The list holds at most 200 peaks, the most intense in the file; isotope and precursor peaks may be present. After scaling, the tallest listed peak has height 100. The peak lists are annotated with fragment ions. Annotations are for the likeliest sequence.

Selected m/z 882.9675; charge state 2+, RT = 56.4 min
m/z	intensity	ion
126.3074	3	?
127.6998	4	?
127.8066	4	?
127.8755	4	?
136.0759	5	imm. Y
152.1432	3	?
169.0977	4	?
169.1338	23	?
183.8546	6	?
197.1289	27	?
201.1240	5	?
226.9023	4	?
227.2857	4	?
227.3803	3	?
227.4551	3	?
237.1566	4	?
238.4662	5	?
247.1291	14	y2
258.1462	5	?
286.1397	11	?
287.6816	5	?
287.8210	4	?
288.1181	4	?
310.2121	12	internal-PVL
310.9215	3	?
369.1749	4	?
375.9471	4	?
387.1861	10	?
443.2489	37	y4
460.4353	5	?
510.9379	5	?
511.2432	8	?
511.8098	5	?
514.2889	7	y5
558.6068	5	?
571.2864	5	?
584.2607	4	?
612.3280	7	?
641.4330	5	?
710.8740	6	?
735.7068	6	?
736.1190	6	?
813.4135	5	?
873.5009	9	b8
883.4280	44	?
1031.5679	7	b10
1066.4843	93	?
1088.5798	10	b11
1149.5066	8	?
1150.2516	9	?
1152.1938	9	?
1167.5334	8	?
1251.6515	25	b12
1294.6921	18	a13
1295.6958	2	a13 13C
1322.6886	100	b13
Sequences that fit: {"ILNHPGQISAGYAPVLD": "highly likely"}
Elemental formula: C80H125N21O24 | Calculated monoisotopic mass: 1763.9206 Da | Error: -0.1 ppm | Intensity explained: 38% | Observed mass: 1763.920 Da | Residues the ladder does not order: I1-I8, S9-A10, P14-V15, L16-D17

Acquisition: Origin (species): Homo sapiens. Data were acquired on peptides that had not been treated with a protease.